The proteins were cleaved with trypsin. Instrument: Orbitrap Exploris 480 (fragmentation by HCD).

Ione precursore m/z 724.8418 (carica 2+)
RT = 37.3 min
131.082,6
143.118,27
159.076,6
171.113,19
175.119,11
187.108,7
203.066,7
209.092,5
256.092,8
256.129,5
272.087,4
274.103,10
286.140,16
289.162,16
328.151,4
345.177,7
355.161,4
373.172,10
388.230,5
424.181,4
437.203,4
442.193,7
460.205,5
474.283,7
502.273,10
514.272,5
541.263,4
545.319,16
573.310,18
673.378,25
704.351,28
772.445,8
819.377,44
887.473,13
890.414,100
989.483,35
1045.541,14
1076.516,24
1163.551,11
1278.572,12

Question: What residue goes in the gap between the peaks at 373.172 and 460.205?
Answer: The separation is 87.033, consistent with serine (S) at residue mass 87.032.

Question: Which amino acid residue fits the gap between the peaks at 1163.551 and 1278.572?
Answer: Gap 115.021: aspartate (D), residue mass 115.027.

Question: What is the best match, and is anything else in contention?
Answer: GLDSSVADMANVGGR [99%]

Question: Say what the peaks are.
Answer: {"y1": 175.119, "y3": 289.162, "y4": 388.230, "y5": 502.273, "y6": 573.310, "y7": 704.351, "y8": 819.377, "y9": 890.414, "y10": 989.483, "y11": 1076.516, "y12": 1163.551, "y13": 1278.572, "b2": 171.113, "b3": 286.140, "b4": 373.172, "b5": 460.205, "b4-H2O": 355.161, "b5-H2O": 442.193, "b6-H2O": 541.263, "a2": 143.118, "a4": 345.177, "SV internal": 187.108, "DS internal": 203.066}

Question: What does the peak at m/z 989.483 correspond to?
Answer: m/z 989.483: y10, the last 10 residues (VADMANVGGR), charge 1+.